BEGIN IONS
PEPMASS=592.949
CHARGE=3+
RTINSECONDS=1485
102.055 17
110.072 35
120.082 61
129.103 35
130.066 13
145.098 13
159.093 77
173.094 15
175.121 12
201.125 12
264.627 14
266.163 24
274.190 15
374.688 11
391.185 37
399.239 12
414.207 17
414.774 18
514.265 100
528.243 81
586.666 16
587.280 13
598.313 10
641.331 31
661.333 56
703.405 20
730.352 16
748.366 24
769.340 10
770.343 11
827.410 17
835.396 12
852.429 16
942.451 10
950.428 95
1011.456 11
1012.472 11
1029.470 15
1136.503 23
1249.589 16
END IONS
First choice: RIEDFSSDWIHKDE [99%]
Mods: none
Molecular formula: C78H113N21O27
Monoisotopic mass: 1775.8115 Da
Share of listed intensity explained: 77%
Bonds covered: 9 of 13
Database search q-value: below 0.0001
Protein: RNA polymerase sigma factor (C3Y92_10115, A0A4P6HK86)
Ions assigned:
mz,ion
391.185,y3
528.243,y4
264.627,y4^2
641.331,y5
827.410,y6
414.207,y6^2
1029.470,y8
399.239,b3
514.265,b4
661.333,b5
748.366,b6
374.688,b6^2
835.396,b7
950.428,b8
1136.503,b9
1249.589,b10
1011.456,y8-18
730.352,b6-18
587.280,precursor-17^3
266.163,internal HK
102.055,imm E
110.072,imm H
120.082,imm F
159.093,imm W

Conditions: Experimental condition: material: cells; genotype: wild type; treatment: electron donor: ethanol; dose: 20 mM; medium: sulfate basal medium with cobalt and vitamin B12; time: mid-exponential phase. The sample was digested using trypsin. The spectra come from Orbitrap Exploris 480, and fragmentation was by HCD.